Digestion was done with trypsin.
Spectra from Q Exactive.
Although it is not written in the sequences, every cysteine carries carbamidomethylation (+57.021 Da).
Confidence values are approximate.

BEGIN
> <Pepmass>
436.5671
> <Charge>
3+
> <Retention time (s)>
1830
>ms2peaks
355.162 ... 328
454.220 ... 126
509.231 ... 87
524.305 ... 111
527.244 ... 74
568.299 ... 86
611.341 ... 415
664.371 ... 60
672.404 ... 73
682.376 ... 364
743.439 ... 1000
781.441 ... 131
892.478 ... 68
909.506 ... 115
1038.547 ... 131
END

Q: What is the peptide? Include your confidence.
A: ATPEQVASYTLK
Assignment confidence: 99%

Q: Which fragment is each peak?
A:
m/z 611.34: y(5)+
m/z 682.38: y(6)+
m/z 355.16: int(PEQ)
m/z 781.44: y(7)+
m/z 1038.55: y(9)+
m/z 909.51: y(8)+
m/z 524.31: y(4)+
m/z 509.23: b(5)-H2O+
m/z 568.30: y(10)++
m/z 527.24: b(5)+
m/z 892.48: y(8)-NH3+
m/z 664.37: y(6)-H2O+

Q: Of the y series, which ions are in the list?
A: y4, y5, y6, y7, y8, y9 and y10.

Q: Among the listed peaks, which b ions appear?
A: b5.